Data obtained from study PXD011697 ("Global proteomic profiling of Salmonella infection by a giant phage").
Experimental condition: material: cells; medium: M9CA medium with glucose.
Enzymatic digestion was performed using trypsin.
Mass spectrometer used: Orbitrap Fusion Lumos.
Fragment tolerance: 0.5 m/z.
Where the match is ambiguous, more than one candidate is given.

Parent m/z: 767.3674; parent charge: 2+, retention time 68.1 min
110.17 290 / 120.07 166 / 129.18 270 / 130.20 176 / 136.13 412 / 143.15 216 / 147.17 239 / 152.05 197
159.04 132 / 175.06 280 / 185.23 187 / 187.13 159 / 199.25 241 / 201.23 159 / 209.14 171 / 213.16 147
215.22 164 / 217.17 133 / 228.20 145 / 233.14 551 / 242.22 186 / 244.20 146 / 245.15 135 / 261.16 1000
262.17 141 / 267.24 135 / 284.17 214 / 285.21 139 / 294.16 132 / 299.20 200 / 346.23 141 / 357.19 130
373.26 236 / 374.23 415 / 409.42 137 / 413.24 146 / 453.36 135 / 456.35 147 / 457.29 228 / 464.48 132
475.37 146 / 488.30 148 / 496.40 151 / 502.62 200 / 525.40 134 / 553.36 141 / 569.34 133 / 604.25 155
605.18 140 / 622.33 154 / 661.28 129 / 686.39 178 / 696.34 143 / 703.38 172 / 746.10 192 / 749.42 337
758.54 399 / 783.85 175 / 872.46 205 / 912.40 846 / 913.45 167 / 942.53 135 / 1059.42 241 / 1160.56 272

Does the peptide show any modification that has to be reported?
No, none to report.

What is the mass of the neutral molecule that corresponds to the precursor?
It is 1532.720 Da, since (m/z − 1.00728) × 2 gives that value.

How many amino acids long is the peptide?
Its length is 13 residues.

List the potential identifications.
PYITFPEGSEEHK, probability 99%

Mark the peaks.
b2: 261.16
y8: 912.40
a2: 233.14
b3: 374.23
immonium Y: 136.13
p-H2O²⁺: 758.54
immonium H: 110.17
y10: 1160.56
y1-H2O: 129.18
y9: 1059.42
y1: 147.17
b4-H2O: 457.29
y2: 284.17
y6: 686.39
y8+i: 913.45
immonium F: 120.07
b5-H2O: 604.25
b5: 622.33
y3: 413.24
b4: 475.37
a3: 346.23

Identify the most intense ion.
m/z 261.16 is identified as b2, representing the first 2 residues (PY), charge 1+.